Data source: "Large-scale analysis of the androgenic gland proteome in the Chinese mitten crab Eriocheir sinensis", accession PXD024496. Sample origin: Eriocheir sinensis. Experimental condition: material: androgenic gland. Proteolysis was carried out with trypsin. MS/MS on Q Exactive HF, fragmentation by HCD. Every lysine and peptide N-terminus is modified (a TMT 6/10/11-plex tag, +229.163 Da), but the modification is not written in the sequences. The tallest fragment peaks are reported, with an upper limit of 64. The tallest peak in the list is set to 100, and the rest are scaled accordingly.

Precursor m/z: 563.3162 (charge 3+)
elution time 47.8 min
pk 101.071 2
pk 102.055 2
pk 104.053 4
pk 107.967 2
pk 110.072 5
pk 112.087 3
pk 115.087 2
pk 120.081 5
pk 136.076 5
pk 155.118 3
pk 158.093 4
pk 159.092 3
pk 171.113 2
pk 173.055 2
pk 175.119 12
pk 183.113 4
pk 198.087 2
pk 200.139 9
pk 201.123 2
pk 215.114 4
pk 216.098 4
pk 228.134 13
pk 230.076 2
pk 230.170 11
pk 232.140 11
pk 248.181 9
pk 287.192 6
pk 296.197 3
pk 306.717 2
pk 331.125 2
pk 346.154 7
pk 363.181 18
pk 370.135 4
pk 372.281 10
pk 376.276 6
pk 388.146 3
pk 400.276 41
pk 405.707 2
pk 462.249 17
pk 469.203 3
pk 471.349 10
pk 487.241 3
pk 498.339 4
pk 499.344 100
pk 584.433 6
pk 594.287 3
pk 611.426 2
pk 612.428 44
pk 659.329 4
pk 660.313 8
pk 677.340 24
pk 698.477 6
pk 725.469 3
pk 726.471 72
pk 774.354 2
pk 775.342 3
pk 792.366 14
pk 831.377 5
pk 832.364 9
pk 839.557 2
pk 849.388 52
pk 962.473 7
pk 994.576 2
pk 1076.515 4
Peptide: GIVINIGDNTVMGR, confident
Precursor error: -1.3 ppm
Intensity explained: 89%
Bonds covered: 12 of 13
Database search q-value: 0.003
Source protein: Sodium/potassium-transporting ATPase subunit alpha (R4VGQ9)
Residues: 270-283
Order taken from the database: N9-T10
Labelled peaks:
m/z 104.053: imm. M
m/z 112.087: imm. R-NH3
m/z 158.093: y1-NH3
m/z 171.113: int IG
m/z 173.055: int GD
m/z 175.119: y1
m/z 183.113: int TV-H2O
m/z 198.087: int NT-H2O
m/z 200.139: int IN-CO
m/z 201.123: int TV
m/z 215.114: y2-NH3
m/z 216.098: int NT
m/z 228.134: int IN
m/z 230.076: int DN
m/z 230.170: whole tag
m/z 232.140: y2
m/z 287.192: b1
m/z 331.125: int DNT
m/z 346.154: y3-NH3
m/z 363.181: y3
m/z 372.281: a2
m/z 388.146: int GDNT
m/z 400.276: b2
m/z 462.249: y4
m/z 471.349: a3
m/z 499.344: b3
m/z 584.433: a4
m/z 612.428: b4
m/z 659.329: y6-H2O
m/z 660.313: y6-NH3
m/z 677.340: y6
m/z 698.477: a5
m/z 726.471: b5
m/z 774.354: y7-H2O
m/z 775.342: y7-NH3
m/z 792.366: y7
m/z 831.377: y8-H2O
m/z 832.364: y8-NH3
m/z 839.557: b6
m/z 849.388: y8
m/z 962.473: y9
m/z 994.576: b8-NH3
m/z 1076.515: y10